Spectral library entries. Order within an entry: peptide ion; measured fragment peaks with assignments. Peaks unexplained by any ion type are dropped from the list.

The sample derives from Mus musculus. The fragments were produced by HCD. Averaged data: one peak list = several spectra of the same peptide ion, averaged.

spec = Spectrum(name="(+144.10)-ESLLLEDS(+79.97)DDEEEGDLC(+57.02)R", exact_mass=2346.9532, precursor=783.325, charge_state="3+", MZ=[587.35, 474.27, 620.28, 749.33, 448.24, 700.44, 878.37, 102.06, 175.12, 829.48, 335.15, 446.27, 361.19, 241.08, 559.36, 563.27, 245.08, 860.36, 1007.41, 456.26, 259.09, 274.15, 989.41, 1122.44, 318.12, 227.07, 145.11], int=[100, 88, 71, 53, 47, 41, 33, 28, 26, 26, 24, 22, 15, 15, 13, 12, 10, 10, 10, 9, 9, 9, 8, 8, 8, 7, 7], ann=["b4+", "b3+", "y5+", "y6+", "y3+", "b5+", "y7+", "imm. E", "y1+", "b6+", "y2+", "a3+", "b2+", "internal EE-H2O", "a4+", "y4+", "internal ED", "y7-H2O+", "y8+", "b3-H2O+", "internal EE", "b1+", "y8-H2O+", "y9+", "y2-NH3+", "internal ED-H2O", "cleaved tag"])
Match confidence: 0.99

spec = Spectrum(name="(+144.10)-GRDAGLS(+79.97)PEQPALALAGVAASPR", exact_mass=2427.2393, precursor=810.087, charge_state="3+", MZ=[569.29, 657.37, 728.40, 1193.70, 912.52, 841.49, 783.42, 702.32, 745.40, 618.28, 653.34, 794.38, 1137.57, 758.87, 1025.61, 392.21, 710.38, 709.88, 505.26, 501.28, 777.43, 1235.55, 355.16, 169.10, 1009.52, 430.24, 353.22, 554.25, 282.18, 801.93, 1096.64, 600.34, 473.26, 597.35, 666.81, 850.92], int=[100, 99, 95, 89, 75, 67, 56, 50, 47, 45, 41, 40, 36, 36, 34, 28, 27, 27, 25, 25, 24, 23, 17, 15, 15, 15, 14, 14, 14, 13, 12, 12, 12, 12, 11, 10], ann=["b10-H3PO4++", "y7+", "y8+", "y13+", "y10+", "y9+", "b7-H3PO4+", "b12++", "b14-H3PO4++", "b10++", "b12-H3PO4++", "b14++", "b10-H3PO4+", "b13++", "y11+", "b7-H3PO4++", "b13-H3PO4++ iso1", "b13-H3PO4++", "b9-H3PO4++", "y5+", "p-H3PO4+++", "b10+", "internal PEQ", "internal PA", "b9-H3PO4+", "y4+", "internal PALA", "b9++", "internal PAL", "b15-H3PO4++", "y12+", "y6+", "b3+", "y13++", "b11++", "b15++"])
Match confidence: 0.99

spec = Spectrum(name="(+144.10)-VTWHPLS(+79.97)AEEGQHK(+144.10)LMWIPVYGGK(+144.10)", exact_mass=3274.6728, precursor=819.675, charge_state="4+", MZ=[764.44, 568.32, 405.26, 668.37, 169.13, 640.37, 667.39, 197.13, 382.73, 531.31, 348.24, 145.11, 159.09, 136.08, 1058.06, 291.22, 110.07, 1151.10, 503.31, 345.23, 800.39, 334.69, 738.37, 474.27], int=[100, 81, 44, 31, 29, 19, 17, 17, 16, 14, 14, 13, 10, 9, 8, 8, 8, 8, 7, 7, 6, 6, 5, 5], ann=["y6+", "y4+", "y3+", "b4+", "internal PV-CO", "a4+", "y5+", "internal PV", "y6++", "b3+", "y2+", "cleaved tag", "imm. W", "imm. Y", "b16-H3PO4++", "y1+", "imm. H", "b17-H3PO4++", "a3+", "b2+", "b17+++", "b4++", "b16+++", "b7-H3PO4++"])
Match confidence: 0.99

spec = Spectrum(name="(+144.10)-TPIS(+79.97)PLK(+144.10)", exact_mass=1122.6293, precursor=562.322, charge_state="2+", MZ=[780.51, 513.33, 246.16, 501.35, 218.16, 570.37, 291.22, 525.32, 145.11, 390.76, 683.46, 404.30, 285.69, 342.23, 456.29, 439.75, 183.15, 211.14], int=[100, 70, 61, 53, 53, 47, 42, 25, 24, 20, 13, 11, 9, 7, 6, 6, 6, 3], ann=["y6-H3PO4+", "p-H3PO4++", "b1+", "y3+", "a1+", "y4-H3PO4+", "y1+", "b4-H3PO4+", "cleaved tag", "y6-H3PO4++", "y5-H3PO4+", "y2+", "y4-H3PO4++", "y5-H3PO4++", "b3+", "y6++", "internal PI-CO", "internal PI"])
Match confidence: 0.99